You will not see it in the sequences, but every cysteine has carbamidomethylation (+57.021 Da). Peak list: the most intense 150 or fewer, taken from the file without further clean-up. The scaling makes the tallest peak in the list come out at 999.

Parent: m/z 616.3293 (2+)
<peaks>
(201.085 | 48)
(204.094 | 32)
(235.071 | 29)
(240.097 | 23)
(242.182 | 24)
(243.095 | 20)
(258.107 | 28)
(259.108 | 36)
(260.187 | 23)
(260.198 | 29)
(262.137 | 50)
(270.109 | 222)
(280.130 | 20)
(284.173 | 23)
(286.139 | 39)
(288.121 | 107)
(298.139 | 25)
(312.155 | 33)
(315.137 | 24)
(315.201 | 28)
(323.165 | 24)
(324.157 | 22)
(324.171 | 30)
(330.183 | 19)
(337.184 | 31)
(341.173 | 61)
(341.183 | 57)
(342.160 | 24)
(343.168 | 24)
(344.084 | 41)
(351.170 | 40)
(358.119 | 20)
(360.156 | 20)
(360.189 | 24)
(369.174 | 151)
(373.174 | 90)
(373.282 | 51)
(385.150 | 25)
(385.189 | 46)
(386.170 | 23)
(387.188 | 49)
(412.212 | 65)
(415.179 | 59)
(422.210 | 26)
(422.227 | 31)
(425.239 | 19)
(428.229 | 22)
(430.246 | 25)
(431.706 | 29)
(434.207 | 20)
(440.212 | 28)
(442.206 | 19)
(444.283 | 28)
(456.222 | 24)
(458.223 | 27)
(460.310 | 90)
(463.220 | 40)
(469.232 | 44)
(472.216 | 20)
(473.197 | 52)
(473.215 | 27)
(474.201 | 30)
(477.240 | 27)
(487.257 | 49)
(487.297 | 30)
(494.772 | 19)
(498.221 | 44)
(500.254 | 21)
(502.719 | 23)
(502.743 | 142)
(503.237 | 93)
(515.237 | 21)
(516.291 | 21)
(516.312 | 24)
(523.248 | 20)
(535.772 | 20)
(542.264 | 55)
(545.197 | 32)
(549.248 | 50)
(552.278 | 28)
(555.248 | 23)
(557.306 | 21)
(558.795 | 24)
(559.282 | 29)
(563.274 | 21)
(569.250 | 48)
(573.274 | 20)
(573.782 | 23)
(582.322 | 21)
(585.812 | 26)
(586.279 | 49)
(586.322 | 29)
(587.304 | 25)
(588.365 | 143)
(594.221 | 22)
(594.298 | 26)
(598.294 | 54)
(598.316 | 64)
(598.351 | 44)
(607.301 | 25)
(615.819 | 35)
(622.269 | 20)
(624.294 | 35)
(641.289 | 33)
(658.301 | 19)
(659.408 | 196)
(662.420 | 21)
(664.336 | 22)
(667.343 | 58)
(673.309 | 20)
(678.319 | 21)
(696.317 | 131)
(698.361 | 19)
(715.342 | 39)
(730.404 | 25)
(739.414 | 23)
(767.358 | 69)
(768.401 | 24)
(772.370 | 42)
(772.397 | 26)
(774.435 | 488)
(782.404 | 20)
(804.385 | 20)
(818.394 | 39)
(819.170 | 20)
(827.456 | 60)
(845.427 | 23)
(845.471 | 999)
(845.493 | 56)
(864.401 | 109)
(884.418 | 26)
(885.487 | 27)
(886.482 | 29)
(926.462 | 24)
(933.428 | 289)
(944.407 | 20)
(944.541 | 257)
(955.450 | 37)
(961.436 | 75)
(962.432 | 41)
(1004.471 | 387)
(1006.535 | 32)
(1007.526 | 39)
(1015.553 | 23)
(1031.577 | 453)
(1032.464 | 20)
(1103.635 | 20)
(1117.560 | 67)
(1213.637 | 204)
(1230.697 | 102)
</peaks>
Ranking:
1) AESVADAQSLIK - high, 99%
Mods: none | Chemical formula: C52H90N14O20 | Calculated monoisotopic mass: 1230.6456 Da | Share of listed intensity explained: 42% | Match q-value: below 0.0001 | Protein: Single domain receiver protein CleA (cleA, A0A0H3C5X2) | Species: Caulobacter vibrioides | Order taken from the database: A1-E2, I11-K12
Labelled peaks: [(201.085, "b2"), (258.107, "internal ADA"), (260.198, "y2"), (270.109, "b3-H2O"), (286.139, "internal VAD"), (288.121, "b3"), (369.174, "b4-H2O"), (373.174, "internal SVAD"), (373.282, "y3"), (386.170, "internal ADAQ"), (387.188, "b4"), (440.212, "b5-H2O"), (458.223, "b5"), (460.310, "y4"), (516.291, "y10^2"), (555.248, "b6-H2O"), (588.365, "y5"), (659.408, "y6"), (774.435, "y7"), (827.456, "y8-H2O"), (845.471, "y8"), (944.541, "y9"), (955.450, "b10-NH3"), (1031.577, "y10")]

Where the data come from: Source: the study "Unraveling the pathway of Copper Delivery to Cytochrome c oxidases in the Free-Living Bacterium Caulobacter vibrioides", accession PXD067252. Origin (species): Caulobacter vibrioides NA1000. Protein digestion was performed with trypsin. Instrument | timsTOF Pro.